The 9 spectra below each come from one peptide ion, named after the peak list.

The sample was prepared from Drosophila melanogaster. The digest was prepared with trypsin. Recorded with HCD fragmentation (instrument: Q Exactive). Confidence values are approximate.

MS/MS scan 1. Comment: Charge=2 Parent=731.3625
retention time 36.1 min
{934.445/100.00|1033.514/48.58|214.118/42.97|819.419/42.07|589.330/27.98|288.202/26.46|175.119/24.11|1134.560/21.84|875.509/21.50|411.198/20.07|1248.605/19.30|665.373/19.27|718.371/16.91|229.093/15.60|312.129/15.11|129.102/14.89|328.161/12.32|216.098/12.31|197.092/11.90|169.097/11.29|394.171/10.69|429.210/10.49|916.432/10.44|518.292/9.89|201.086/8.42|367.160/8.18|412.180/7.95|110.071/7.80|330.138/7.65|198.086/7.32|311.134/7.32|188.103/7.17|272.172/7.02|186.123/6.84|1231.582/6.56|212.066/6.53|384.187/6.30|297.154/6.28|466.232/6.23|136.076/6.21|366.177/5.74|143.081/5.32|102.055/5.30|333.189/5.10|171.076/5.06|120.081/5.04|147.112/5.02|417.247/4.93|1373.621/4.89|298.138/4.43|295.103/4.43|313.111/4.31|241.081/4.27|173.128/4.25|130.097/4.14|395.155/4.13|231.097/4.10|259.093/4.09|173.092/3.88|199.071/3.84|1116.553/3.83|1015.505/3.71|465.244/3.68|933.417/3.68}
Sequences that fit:
1) VNNTVDTEATEIR	confident, 99%
Assignments:
{934.445/100.00 y8|1033.514/48.58 y9|214.118/42.97 b2|819.419/42.07 y7|589.330/27.98 y5|288.202/26.46 y2|175.119/24.11 y1|1134.560/21.84 y10|875.509/21.50 ?|411.198/20.07 b4-H2O|1248.605/19.30 y11|665.373/19.27 ?|718.371/16.91 y6|229.093/15.60 int(NN)|312.129/15.11 int(NNT-H2O)|129.102/14.89 ?|328.161/12.32 b3|216.098/12.31 int(NT)|197.092/11.90 b2-NH3|169.097/11.29 ?|394.171/10.69 ?|429.210/10.49 b4|916.432/10.44 y8-H2O|518.292/9.89 y4|201.086/8.42 int(EA)|367.160/8.18 ?|412.180/7.95 b4-NH3|110.071/7.80 ?|330.138/7.65 int(NNT)|198.086/7.32 int(NT-H2O)|311.134/7.32 b3-NH3|188.103/7.17 int(NT-CO)|272.172/7.02 ?|186.123/6.84 a2|1231.582/6.56 y11-NH3|212.066/6.53 ?|384.187/6.30 ?|297.154/6.28 ?|466.232/6.23 ?|136.076/6.21 ?|366.177/5.74 ?|143.081/5.32 ?|102.055/5.30 imm(E)|333.189/5.10 ?|171.076/5.06 ?|120.081/5.04 ?|147.112/5.02 ?|417.247/4.93 y3|1373.621/4.89 ?|298.138/4.43 ?|295.103/4.43 ?|313.111/4.31 ?|241.081/4.27 ?|173.128/4.25 ?|130.097/4.14 ?|395.155/4.13 ?|231.097/4.10 int(TE)|259.093/4.09 ?|173.092/3.88 int(AT)|199.071/3.84 ?|1116.553/3.83 y10-H2O|1015.505/3.71 y9-H2O|465.244/3.68 ?|933.417/3.68 ?}

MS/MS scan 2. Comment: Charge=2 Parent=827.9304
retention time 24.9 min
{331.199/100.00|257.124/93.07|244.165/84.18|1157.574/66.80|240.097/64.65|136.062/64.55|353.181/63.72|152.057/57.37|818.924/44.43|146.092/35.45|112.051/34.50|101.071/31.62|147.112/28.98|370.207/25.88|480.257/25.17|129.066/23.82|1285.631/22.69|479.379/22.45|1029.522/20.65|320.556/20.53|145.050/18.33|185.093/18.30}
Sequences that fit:
1) QQIQQNQTQQVSPK	confident, 99%
Assignments:
{331.199/100.00 y3|257.124/93.07 b2|244.165/84.18 y2|1157.574/66.80 y10|240.097/64.65 b2-NH3|136.062/64.55 ?|353.181/63.72 b3-NH3|152.057/57.37 ?|818.924/44.43 precursor-H2O++|146.092/35.45 ?|112.051/34.50 ?|101.071/31.62 a1|147.112/28.98 y1|370.207/25.88 b3|480.257/25.17 b4-H2O|129.066/23.82 ?|1285.631/22.69 y11|479.379/22.45 ?|1029.522/20.65 y9|320.556/20.53 ?|145.050/18.33 ?|185.093/18.30 int(SP)}

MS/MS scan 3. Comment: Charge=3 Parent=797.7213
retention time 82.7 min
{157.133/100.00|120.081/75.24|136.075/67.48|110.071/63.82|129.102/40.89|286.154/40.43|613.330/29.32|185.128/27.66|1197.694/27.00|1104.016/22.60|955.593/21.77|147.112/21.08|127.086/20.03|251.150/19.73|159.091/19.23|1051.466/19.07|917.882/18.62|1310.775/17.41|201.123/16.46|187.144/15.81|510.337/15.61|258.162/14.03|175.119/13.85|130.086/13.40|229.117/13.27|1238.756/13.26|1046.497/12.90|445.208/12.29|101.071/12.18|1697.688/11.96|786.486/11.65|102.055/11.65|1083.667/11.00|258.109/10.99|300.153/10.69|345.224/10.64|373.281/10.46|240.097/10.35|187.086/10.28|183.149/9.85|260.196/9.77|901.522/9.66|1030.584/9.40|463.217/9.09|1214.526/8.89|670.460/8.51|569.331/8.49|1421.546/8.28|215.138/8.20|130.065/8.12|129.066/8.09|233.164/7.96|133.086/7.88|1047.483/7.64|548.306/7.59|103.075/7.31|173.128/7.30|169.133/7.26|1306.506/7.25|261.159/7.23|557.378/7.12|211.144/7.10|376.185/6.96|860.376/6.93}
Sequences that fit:
1) ALDSSYREEYFEDYLHLLK	confident, 99%
Assignments:
{157.133/100.00 a2|120.081/75.24 imm(F)|136.075/67.48 imm(Y)|110.071/63.82 imm(H)|129.102/40.89 y1-H2O|286.154/40.43 ?|613.330/29.32 ?|185.128/27.66 b2|1197.694/27.00 ?|1104.016/22.60 y17++|955.593/21.77 ?|147.112/21.08 y1|127.086/20.03 ?|251.150/19.73 int(LH)|159.091/19.23 ?|1051.466/19.07 b9|917.882/18.62 ?|1310.775/17.41 ?|201.123/16.46 int(LD-CO)|187.144/15.81 y3++|510.337/15.61 y4|258.162/14.03 ?|175.119/13.85 ?|130.086/13.40 y1-NH3|229.117/13.27 int(LD)|1238.756/13.26 ?|1046.497/12.90 y16++|445.208/12.29 ?|101.071/12.18 ?|1697.688/11.96 ?|786.486/11.65 y6|102.055/11.65 imm(E)|1083.667/11.00 ?|258.109/10.99 ?|300.153/10.69 b3|345.224/10.64 ?|373.281/10.46 y3|240.097/10.35 ?|187.086/10.28 ?|183.149/9.85 ?|260.196/9.77 y2|901.522/9.66 y7|1030.584/9.40 ?|463.217/9.09 ?|1214.526/8.89 b10|670.460/8.51 ?|569.331/8.49 ?|1421.546/8.28 ?|215.138/8.20 ?|130.065/8.12 ?|129.066/8.09 ?|233.164/7.96 ?|133.086/7.88 ?|1047.483/7.64 ?|548.306/7.59 ?|103.075/7.31 ?|173.128/7.30 ?|169.133/7.26 ?|1306.506/7.25 ?|261.159/7.23 ?|557.378/7.12 ?|211.144/7.10 ?|376.185/6.96 ?|860.376/6.93 ?}

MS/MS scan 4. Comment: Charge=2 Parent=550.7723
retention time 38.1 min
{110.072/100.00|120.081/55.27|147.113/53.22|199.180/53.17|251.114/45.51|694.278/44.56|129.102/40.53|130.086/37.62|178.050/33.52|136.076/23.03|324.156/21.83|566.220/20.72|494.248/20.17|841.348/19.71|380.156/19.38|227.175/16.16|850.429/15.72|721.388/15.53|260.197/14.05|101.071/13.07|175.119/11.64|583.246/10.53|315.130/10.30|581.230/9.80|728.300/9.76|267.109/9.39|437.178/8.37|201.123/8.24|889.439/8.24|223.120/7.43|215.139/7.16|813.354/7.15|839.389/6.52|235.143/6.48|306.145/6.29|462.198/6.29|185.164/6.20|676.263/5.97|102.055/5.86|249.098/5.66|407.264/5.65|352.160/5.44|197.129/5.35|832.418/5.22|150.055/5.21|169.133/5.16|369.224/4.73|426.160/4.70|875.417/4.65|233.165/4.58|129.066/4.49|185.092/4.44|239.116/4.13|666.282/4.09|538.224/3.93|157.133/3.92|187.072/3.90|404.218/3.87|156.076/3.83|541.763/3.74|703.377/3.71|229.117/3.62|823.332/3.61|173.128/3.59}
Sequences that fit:
1) (+42.01)-AHEGEQFIK	confident, 99%
Assignments:
{110.072/100.00 imm(H)|120.081/55.27 imm(F)|147.113/53.22 y1|199.180/53.17 ?|251.114/45.51 b2|694.278/44.56 b6|129.102/40.53 y1-H2O|130.086/37.62 y1-NH3|178.050/33.52 ?|136.076/23.03 ?|324.156/21.83 ?|566.220/20.72 b5|494.248/20.17 y8++|841.348/19.71 b7|380.156/19.38 b3|227.175/16.16 ?|850.429/15.72 y7|721.388/15.53 y6|260.197/14.05 y2|101.071/13.07 imm(Q)|175.119/11.64 ?|583.246/10.53 ?|315.130/10.30 int(GEQ)|581.230/9.80 ?|728.300/9.76 ?|267.109/9.39 int(HE)|437.178/8.37 b4|201.123/8.24 ?|889.439/8.24 ?|223.120/7.43 a2|215.139/7.16 ?|813.354/7.15 a7|839.389/6.52 ?|235.143/6.48 ?|306.145/6.29 ?|462.198/6.29 int(GEQF)|185.164/6.20 ?|676.263/5.97 b6-H2O|102.055/5.86 imm(E)|249.098/5.66 int(HE-H2O)|407.264/5.65 y3|352.160/5.44 a3|197.129/5.35 ?|832.418/5.22 y7-H2O|150.055/5.21 ?|169.133/5.16 ?|369.224/4.73 ?|426.160/4.70 ?|875.417/4.65 ?|233.165/4.58 ?|129.066/4.49 ?|185.092/4.44 ?|239.116/4.13 int(HE-CO)|666.282/4.09 a6|538.224/3.93 a5|157.133/3.92 ?|187.072/3.90 int(EG)|404.218/3.87 ?|156.076/3.83 ?|541.763/3.74 precursor-H2O++|703.377/3.71 y6-H2O|229.117/3.62 ?|823.332/3.61 b7-H2O|173.128/3.59 ?}

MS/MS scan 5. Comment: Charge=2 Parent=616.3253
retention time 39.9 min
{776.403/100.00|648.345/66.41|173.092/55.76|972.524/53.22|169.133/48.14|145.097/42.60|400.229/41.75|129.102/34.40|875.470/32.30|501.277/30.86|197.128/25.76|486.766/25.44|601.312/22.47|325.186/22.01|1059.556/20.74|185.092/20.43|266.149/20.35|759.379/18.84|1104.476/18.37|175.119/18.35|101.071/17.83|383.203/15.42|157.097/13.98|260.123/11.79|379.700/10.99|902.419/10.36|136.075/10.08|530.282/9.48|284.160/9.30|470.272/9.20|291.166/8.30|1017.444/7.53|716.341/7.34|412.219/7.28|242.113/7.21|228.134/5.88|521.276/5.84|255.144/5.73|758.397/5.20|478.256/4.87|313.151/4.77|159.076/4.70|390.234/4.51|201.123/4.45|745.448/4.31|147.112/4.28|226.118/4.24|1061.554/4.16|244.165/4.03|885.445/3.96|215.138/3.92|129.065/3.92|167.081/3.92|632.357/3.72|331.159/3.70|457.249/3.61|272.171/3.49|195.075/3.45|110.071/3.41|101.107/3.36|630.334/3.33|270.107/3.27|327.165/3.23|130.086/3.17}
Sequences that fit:
1) TASPVQFTPQR	confident, 99%
Assignments:
{776.403/100.00 y6|648.345/66.41 y5|173.092/55.76 b2|972.524/53.22 y8|169.133/48.14 int(PV-CO)|145.097/42.60 a2|400.229/41.75 y3|129.102/34.40 ?|875.470/32.30 y7|501.277/30.86 y4|197.128/25.76 int(PV)|486.766/25.44 y8++|601.312/22.47 ?|325.186/22.01 int(PVQ)|1059.556/20.74 y9|185.092/20.43 int(SP)|266.149/20.35 int(SPV-H2O)|759.379/18.84 y6-NH3|1104.476/18.37 ?|175.119/18.35 y1|101.071/17.83 imm(Q)|383.203/15.42 y3-NH3|157.097/13.98 int(SP-CO)|260.123/11.79 b3|379.700/10.99 y6-H2O++|902.419/10.36 ?|136.075/10.08 ?|530.282/9.48 y9++|284.160/9.30 int(SPV)|470.272/9.20 ?|291.166/8.30 ?|1017.444/7.53 ?|716.341/7.34 ?|412.219/7.28 int(SPVQ)|242.113/7.21 b3-H2O|228.134/5.88 int(VQ)|521.276/5.84 y9-H2O++|255.144/5.73 ?|758.397/5.20 y6-H2O|478.256/4.87 y8-NH3++|313.151/4.77 ?|159.076/4.70 int(AS)|390.234/4.51 ?|201.123/4.45 ?|745.448/4.31 ?|147.112/4.28 ?|226.118/4.24 int(PQ)|1061.554/4.16 ?|244.165/4.03 ?|885.445/3.96 ?|215.138/3.92 ?|129.065/3.92 ?|167.081/3.92 int(SP-H2O)|632.357/3.72 ?|331.159/3.70 ?|457.249/3.61 ?|272.171/3.49 ?|195.075/3.45 ?|110.071/3.41 ?|101.107/3.36 ?|630.334/3.33 y5-H2O|270.107/3.27 ?|327.165/3.23 int(TPQ)|130.086/3.17 ?}

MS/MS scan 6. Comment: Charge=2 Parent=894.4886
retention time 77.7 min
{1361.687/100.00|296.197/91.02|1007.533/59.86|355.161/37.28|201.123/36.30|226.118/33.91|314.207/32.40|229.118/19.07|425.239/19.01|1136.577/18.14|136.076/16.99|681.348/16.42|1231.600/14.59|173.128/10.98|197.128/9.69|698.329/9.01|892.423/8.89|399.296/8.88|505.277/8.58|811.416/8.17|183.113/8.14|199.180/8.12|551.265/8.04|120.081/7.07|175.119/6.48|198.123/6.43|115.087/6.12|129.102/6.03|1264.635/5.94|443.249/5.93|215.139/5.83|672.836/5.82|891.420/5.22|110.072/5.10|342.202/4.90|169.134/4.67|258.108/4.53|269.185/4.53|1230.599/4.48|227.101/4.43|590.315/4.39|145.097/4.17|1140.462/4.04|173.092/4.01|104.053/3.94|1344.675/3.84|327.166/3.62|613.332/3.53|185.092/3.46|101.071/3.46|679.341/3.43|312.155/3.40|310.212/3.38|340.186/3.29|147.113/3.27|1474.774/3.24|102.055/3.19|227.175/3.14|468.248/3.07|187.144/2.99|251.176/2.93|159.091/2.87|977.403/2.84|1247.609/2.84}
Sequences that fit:
1) ISIIPQEPVLFSGTMR	confident, 99%
Assignments:
{1361.687/100.00 y12|296.197/91.02 b3-H2O|1007.533/59.86 y9|355.161/37.28 int(PQE)|201.123/36.30 b2|226.118/33.91 int(PQ)|314.207/32.40 b3|229.118/19.07 ?|425.239/19.01 ?|1136.577/18.14 y10|136.076/16.99 ?|681.348/16.42 y12++|1231.600/14.59 ?|173.128/10.98 a2|197.128/9.69 int(PV)|698.329/9.01 y6|892.423/8.89 ?|399.296/8.88 ?|505.277/8.58 ?|811.416/8.17 y7|183.113/8.14 b2-H2O|199.180/8.12 int(II-CO)|551.265/8.04 y5|120.081/7.07 imm(F)|175.119/6.48 y1|198.123/6.43 int(PQ-CO)|115.087/6.12 ?|129.102/6.03 ?|1264.635/5.94 y11|443.249/5.93 ?|215.139/5.83 ?|672.836/5.82 y12-NH3++|891.420/5.22 ?|110.072/5.10 ?|342.202/4.90 ?|169.134/4.67 int(PV-CO)|258.108/4.53 int(QE)|269.185/4.53 ?|1230.599/4.48 ?|227.101/4.43 int(EP)|590.315/4.39 ?|145.097/4.17 ?|1140.462/4.04 ?|173.092/4.01 ?|104.053/3.94 imm(M)|1344.675/3.84 ?|327.166/3.62 ?|613.332/3.53 ?|185.092/3.46 ?|101.071/3.46 imm(Q)|679.341/3.43 ?|312.155/3.40 ?|310.212/3.38 int(PVL)|340.186/3.29 ?|147.113/3.27 ?|1474.774/3.24 y13|102.055/3.19 imm(E)|227.175/3.14 int(II)|468.248/3.07 int(IPQE)|187.144/2.99 ?|251.176/2.93 ?|159.091/2.87 ?|977.403/2.84 ?|1247.609/2.84 y11-NH3}

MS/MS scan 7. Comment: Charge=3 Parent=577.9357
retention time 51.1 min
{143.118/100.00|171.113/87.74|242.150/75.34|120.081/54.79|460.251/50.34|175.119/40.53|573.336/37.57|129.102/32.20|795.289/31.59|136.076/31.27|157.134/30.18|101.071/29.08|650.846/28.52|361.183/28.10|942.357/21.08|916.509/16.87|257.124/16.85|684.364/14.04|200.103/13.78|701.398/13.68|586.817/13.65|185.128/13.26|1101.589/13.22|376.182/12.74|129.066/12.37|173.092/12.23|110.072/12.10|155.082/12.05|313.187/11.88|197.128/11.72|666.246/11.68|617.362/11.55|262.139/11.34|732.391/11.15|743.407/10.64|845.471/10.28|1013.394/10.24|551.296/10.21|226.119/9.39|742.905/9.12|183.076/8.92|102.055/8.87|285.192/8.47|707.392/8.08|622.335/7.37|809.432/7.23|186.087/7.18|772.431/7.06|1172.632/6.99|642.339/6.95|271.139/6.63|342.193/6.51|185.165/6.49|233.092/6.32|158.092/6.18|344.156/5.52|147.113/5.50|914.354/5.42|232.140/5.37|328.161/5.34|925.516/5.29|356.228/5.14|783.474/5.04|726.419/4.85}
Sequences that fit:
1) EAGSSHDEFAQLVADR	fairly confident, 90%
Assignments:
{143.118/100.00 ?|171.113/87.74 ?|242.150/75.34 ?|120.081/54.79 imm(F)|460.251/50.34 y4|175.119/40.53 y1|573.336/37.57 y5|129.102/32.20 ?|795.289/31.59 b8-H2O|136.076/31.27 ?|157.134/30.18 ?|101.071/29.08 imm(Q)|650.846/28.52 ?|361.183/28.10 y3|942.357/21.08 b9-H2O|916.509/16.87 ?|257.124/16.85 ?|684.364/14.04 y6-NH3|200.103/13.78 ?|701.398/13.68 y6|586.817/13.65 ?|185.128/13.26 ?|1101.589/13.22 ?|376.182/12.74 ?|129.066/12.37 ?|173.092/12.23 a2|110.072/12.10 imm(H)|155.082/12.05 ?|313.187/11.88 int(AQL)|197.128/11.72 ?|666.246/11.68 b7-H2O|617.362/11.55 ?|262.139/11.34 ?|732.391/11.15 ?|743.407/10.64 ?|845.471/10.28 ?|1013.394/10.24 b10-H2O|551.296/10.21 ?|226.119/9.39 ?|742.905/9.12 ?|183.076/8.92 b2-H2O|102.055/8.87 a1|285.192/8.47 ?|707.392/8.08 ?|622.335/7.37 ?|809.432/7.23 ?|186.087/7.18 ?|772.431/7.06 y7|1172.632/6.99 ?|642.339/6.95 ?|271.139/6.63 ?|342.193/6.51 y6-H2O++|185.165/6.49 ?|233.092/6.32 ?|158.092/6.18 y1-NH3|344.156/5.52 y3-NH3|147.113/5.50 ?|914.354/5.42 ?|232.140/5.37 ?|328.161/5.34 ?|925.516/5.29 ?|356.228/5.14 ?|783.474/5.04 ?|726.419/4.85 ?}

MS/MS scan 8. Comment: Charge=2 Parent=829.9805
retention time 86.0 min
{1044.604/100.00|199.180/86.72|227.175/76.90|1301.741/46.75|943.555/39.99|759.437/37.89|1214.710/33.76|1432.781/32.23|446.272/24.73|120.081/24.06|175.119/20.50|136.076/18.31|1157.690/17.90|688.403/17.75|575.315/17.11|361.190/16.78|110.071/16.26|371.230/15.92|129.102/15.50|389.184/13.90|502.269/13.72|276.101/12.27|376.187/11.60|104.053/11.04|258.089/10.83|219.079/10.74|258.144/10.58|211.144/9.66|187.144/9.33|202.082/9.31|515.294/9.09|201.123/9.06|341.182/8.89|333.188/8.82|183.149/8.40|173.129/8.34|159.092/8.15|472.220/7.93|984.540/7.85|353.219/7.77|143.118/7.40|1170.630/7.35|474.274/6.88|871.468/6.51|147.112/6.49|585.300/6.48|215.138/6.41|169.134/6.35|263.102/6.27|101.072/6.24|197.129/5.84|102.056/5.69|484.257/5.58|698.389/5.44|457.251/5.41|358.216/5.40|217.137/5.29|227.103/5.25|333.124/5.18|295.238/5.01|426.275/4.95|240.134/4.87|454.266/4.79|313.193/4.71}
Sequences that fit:
1) LIMSGITIAALELGTR	confident, 99%
Assignments:
{1044.604/100.00 y10|199.180/86.72 a2|227.175/76.90 b2|1301.741/46.75 y13|943.555/39.99 y9|759.437/37.89 y7|1214.710/33.76 y12|1432.781/32.23 y14|446.272/24.73 y4|120.081/24.06 ?|175.119/20.50 y1|136.076/18.31 ?|1157.690/17.90 y11|688.403/17.75 y6|575.315/17.11 y5|361.190/16.78 ?|110.071/16.26 ?|371.230/15.92 ?|129.102/15.50 ?|389.184/13.90 int(IMSG)|502.269/13.72 b5|276.101/12.27 int(MSG)|376.187/11.60 ?|104.053/11.04 imm(M)|258.089/10.83 int(MSG-H2O)|219.079/10.74 int(MS)|258.144/10.58 int(SGI)|211.144/9.66 ?|187.144/9.33 int(IT-CO)|202.082/9.31 ?|515.294/9.09 ?|201.123/9.06 ?|341.182/8.89 ?|333.188/8.82 y3|183.149/8.40 ?|173.129/8.34 ?|159.092/8.15 ?|472.220/7.93 ?|984.540/7.85 ?|353.219/7.77 ?|143.118/7.40 ?|1170.630/7.35 ?|474.274/6.88 a5|871.468/6.51 ?|147.112/6.49 ?|585.300/6.48 ?|215.138/6.41 int(IT)|169.134/6.35 ?|263.102/6.27 ?|101.072/6.24 ?|197.129/5.84 int(IT-H2O)|102.056/5.69 imm(E)|484.257/5.58 b5-H2O|698.389/5.44 b7-H2O|457.251/5.41 ?|358.216/5.40 b3|217.137/5.29 ?|227.103/5.25 ?|333.124/5.18 ?|295.238/5.01 ?|426.275/4.95 ?|240.134/4.87 int(SGI-H2O)|454.266/4.79 ?|313.193/4.71 ?}

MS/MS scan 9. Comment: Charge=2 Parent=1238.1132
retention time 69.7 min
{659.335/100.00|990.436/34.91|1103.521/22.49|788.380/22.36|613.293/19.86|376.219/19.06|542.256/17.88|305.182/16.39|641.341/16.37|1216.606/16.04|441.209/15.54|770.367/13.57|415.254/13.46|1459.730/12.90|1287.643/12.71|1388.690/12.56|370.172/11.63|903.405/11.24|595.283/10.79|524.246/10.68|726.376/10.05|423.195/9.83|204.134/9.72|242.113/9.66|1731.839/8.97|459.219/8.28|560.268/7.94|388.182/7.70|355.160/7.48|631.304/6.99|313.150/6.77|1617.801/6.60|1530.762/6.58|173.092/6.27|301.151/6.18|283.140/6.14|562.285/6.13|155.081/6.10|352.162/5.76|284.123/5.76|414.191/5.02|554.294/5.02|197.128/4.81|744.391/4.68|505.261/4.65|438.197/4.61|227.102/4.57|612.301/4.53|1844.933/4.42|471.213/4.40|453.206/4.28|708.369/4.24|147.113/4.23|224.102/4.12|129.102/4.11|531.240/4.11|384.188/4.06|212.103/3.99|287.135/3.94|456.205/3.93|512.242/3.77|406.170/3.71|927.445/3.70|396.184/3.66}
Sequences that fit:
1) ATSAGATALNSAATALLSDEPGEATGK	confident, 99%
Assignments:
{659.335/100.00 y7|990.436/34.91 y10|1103.521/22.49 y11|788.380/22.36 y8|613.293/19.86 b8-H2O|376.219/19.06 y4|542.256/17.88 b7-H2O|305.182/16.39 y3|641.341/16.37 ?|1216.606/16.04 y12|441.209/15.54 b6-H2O|770.367/13.57 y8-H2O|415.254/13.46 ?|1459.730/12.90 y15|1287.643/12.71 y13|1388.690/12.56 y14|370.172/11.63 b5-H2O|903.405/11.24 y9|595.283/10.79 ?|524.246/10.68 ?|726.376/10.05 b9-H2O|423.195/9.83 ?|204.134/9.72 y2|242.113/9.66 b3-H2O|1731.839/8.97 y18|459.219/8.28 b6|560.268/7.94 b7|388.182/7.70 b5|355.160/7.48 int(PGEA)|631.304/6.99 b8|313.150/6.77 b4-H2O|1617.801/6.60 y17|1530.762/6.58 y16|173.092/6.27 b2|301.151/6.18 int(AGAT)|283.140/6.14 ?|562.285/6.13 y6|155.081/6.10 b2-H2O|352.162/5.76 ?|284.123/5.76 int(EPG)|414.191/5.02 ?|554.294/5.02 ?|197.128/4.81 ?|744.391/4.68 b9|505.261/4.65 y5|438.197/4.61 ?|227.102/4.57 int(EP)|612.301/4.53 ?|1844.933/4.42 y19|471.213/4.40 ?|453.206/4.28 ?|708.369/4.24 ?|147.113/4.23 y1|224.102/4.12 ?|129.102/4.11 y1-H2O|531.240/4.11 ?|384.188/4.06 ?|212.103/3.99 ?|287.135/3.94 int(SAGA)|456.205/3.93 ?|512.242/3.77 ?|406.170/3.71 ?|927.445/3.70 b11-H2O|396.184/3.66 ?}